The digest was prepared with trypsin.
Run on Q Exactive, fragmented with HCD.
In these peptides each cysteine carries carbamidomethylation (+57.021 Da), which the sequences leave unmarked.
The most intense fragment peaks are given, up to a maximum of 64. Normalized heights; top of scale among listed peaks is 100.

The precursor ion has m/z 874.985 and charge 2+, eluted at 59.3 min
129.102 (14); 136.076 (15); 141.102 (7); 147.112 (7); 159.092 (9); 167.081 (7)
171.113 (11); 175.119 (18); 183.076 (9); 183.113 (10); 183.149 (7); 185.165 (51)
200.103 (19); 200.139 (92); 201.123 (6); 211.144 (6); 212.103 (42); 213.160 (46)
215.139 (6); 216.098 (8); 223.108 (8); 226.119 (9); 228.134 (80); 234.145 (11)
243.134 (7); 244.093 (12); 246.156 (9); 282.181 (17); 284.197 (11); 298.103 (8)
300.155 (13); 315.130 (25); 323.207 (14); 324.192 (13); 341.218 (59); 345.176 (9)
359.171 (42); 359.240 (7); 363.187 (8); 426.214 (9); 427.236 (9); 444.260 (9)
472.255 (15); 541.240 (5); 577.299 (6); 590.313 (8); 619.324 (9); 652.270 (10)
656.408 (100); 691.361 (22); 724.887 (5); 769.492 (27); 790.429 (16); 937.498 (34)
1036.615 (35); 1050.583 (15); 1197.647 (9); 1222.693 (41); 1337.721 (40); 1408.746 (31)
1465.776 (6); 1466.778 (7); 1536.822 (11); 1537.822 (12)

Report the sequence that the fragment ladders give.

The precursor at m/z 874.985, charge 2+, has a neutral mass of 1747.955 Da.

y ladder from the C-terminus, baseline water + proton = 19.018:
y1 147.112: +128.094 = K
y2 234.145: +87.033 = S
y3 363.187: +129.042 = E
y5 590.313: +227.126 = possibly A + R, or L/I + N, or Q + V
y6 691.361: +101.048 = T
y7 790.429: +99.068 = V
y8 937.498: +147.069 = F
y9 1050.583: +113.085 = L/I
y10 1197.647: +147.064 = F
y12 1408.746: +211.099 = possibly N + P
Beyond the last y ion, up to the whole peptide (MH+): 340.22 = a stretch that the mass alone does not identify

b series (read from the N-terminus; start 1.007, a proton):
b2 228.134: +227.127 = possibly A + R, or L/I + N, or Q + V
b3 341.218: +113.084 = L/I

Result: {227.127}L{211.099}FLFVT{227.126}ESK, incomplete where a mass is shown. Mass does not tell L from I, so L stands for either.

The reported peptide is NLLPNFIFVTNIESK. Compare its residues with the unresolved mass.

- NL: calculated 227.127, observed 227.127
- PN: calculated 211.096, observed 211.099
- NI: calculated 227.127, observed 227.126
Calculated mass 1747.951 Da; observed 1747.955 Da.

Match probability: 99%
Peak identities: y1-H2O at 129.102, y1 at 147.112, a2 at 200.139, b2 at 228.134, y2 at 234.145, b3-H2O at 323.207, b3-NH3 at 324.192, b3 at 341.218, y3-H2O at 345.176, PNF internal at 359.171, y3 at 363.187, LPNF internal at 472.255, y5 at 590.313, PNFIF internal at 619.324, y6 at 691.361, y7 at 790.429, y8 at 937.498, y9 at 1050.583, y10 at 1197.647, y12 at 1408.746